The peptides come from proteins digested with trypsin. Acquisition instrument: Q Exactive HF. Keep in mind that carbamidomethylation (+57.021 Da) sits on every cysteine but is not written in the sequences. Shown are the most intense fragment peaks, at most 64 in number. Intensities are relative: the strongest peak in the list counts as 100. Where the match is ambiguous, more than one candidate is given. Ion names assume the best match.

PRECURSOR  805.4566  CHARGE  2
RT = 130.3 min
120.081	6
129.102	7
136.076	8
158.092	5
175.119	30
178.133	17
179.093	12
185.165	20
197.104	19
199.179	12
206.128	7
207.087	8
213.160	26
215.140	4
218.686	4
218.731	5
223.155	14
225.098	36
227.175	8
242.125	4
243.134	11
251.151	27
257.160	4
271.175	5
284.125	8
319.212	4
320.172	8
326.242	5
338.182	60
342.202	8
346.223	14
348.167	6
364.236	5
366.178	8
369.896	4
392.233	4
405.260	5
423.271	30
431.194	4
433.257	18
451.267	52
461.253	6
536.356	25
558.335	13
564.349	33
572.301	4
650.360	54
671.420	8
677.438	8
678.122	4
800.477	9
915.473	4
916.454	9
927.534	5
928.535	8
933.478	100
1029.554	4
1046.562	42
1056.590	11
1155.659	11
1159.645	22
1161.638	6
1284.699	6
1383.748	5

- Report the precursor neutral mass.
  Mass (neutral) 1608.899 Da, computed as (m/z − 1.00728) × 2.

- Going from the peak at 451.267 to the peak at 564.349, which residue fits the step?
  They sit 113.082 apart, and that matches leucine or isoleucine (L/I) (residue mass 113.084).

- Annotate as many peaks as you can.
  {"120.081": "immonium F", "158.092": "y1-NH3", "175.119": "y1", "197.104": "int SH-CO", "199.179": "a2", "207.087": "int SH-H2O", "223.155": "int HL-CO", "225.098": "int SH", "227.175": "b2", "251.151": "int HL", "271.175": "y2-NH3", "284.125": "int PAD", "320.172": "int LSH-H2O", "338.182": "int LSH", "364.236": "int HLL", "423.271": "b8++", "431.194": "int PADF", "433.257": "b4-H2O", "451.267": "b4", "536.356": "a5", "564.349": "b5", "650.360": "y5", "677.438": "b6", "915.473": "y8-H2O", "916.454": "y8-NH3", "933.478": "y8", "1046.562": "y9", "1159.645": "y10", "1383.748": "y12"}

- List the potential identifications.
  LLSHLLPADFSQLR - 99%
Probably co-isolated: LVLEVQQQLGGGIVR (2+, m/z 804.98): b2 213.160, b3 326.242, y6 558.335, y7 671.420, y9 927.534